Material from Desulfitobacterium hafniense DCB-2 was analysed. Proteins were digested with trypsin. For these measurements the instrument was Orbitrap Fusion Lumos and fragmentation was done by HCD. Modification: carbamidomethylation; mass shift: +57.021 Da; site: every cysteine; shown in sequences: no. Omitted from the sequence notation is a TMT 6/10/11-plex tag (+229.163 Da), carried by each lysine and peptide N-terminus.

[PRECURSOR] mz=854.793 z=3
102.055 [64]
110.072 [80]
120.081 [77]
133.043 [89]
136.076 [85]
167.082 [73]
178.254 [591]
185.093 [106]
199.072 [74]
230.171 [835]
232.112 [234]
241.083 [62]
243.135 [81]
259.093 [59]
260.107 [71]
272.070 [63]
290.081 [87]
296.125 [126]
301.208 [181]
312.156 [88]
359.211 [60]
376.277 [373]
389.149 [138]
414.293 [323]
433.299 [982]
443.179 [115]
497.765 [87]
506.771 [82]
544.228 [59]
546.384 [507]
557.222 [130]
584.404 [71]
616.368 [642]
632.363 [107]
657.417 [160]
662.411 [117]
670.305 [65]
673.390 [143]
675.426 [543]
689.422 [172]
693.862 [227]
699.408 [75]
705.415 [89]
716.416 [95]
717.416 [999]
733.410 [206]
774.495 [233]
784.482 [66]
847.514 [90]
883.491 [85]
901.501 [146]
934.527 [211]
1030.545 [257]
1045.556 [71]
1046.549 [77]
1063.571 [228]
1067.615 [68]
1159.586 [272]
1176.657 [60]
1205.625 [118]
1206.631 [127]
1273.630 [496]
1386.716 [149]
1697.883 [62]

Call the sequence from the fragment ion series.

With a charge of 3+, the precursor at m/z 854.793 amounts to 2561.357 Da as a neutral molecule.

Reading from the C-terminal end, the y series starts at water plus a proton (19.018):
y1 376.277: +357.259 = K(+229.16)
y2 433.299: +57.022 = G
y3 546.384: +113.085 = L/I
y4 675.426: +129.042 = E
y5 774.495: +99.069 = V
y6 934.527: +160.032 = C(+57.02)
y7 1063.571: +129.044 = E
y8 1176.657: +113.086 = L/I
MH+ - last y ion: 1385.71 = residues left unassigned

b ions in order from the N-terminus, measured from a proton (1.007):
b ion 616.368: +615.361 = residues left unassigned
b ion 717.416: +101.048 = T
b ion 901.501: +184.085 = perhaps P + S (order unknown)
b ion 1030.545: +129.044 = E
b ion 1159.586: +129.041 = E
b ion 1273.630: +114.044 = N
b ion 1386.716: +113.086 = L/I

Result: [gap 615.361]T[gap 184.085]EENLLECVELGK, incomplete where a mass is shown. Mass does not tell L from I, so L stands for either.

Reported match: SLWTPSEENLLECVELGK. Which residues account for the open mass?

- (+229.16)-SLW: calculated 615.358, observed 615.361
- PS: calculated 184.085, observed 184.085
Its calculated mass is 2561.345 Da, and the precursor gives 2561.357.

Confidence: confident
Interpreted peaks: 376.277 -> y1; 433.299 -> y2; 546.384 -> y3; 675.426 -> y4; 774.495 -> y5; 934.527 -> y6; 1063.571 -> y7; 1176.657 -> y8; 616.368 -> b3; 717.416 -> b4; 901.501 -> b6; 1030.545 -> b7; 1159.586 -> b8; 1273.630 -> b9; 1386.716 -> b10; 657.417 -> y4-H2O; 1045.556 -> y7-H2O; 1046.549 -> y7-NH3; 699.408 -> b4-H2O; 883.491 -> b6-H2O; 689.422 -> a4; 167.082 -> internal-PS-H2O; 185.093 -> internal-PS; 232.112 -> internal-CV-CO; 241.083 -> internal-EE-H2O; 243.135 -> internal-LE; 259.093 -> internal-EE; 260.107 -> internal-CV; 272.070 -> internal-EC-H2O; 290.081 -> internal-EC; 389.149 -> internal-ECV; 443.179 -> internal-PSEE; 557.222 -> internal-PSEEN; 670.305 -> internal-PSEENL; 102.055 -> imm E; 133.043 -> imm C(cam); 230.171 -> intact tag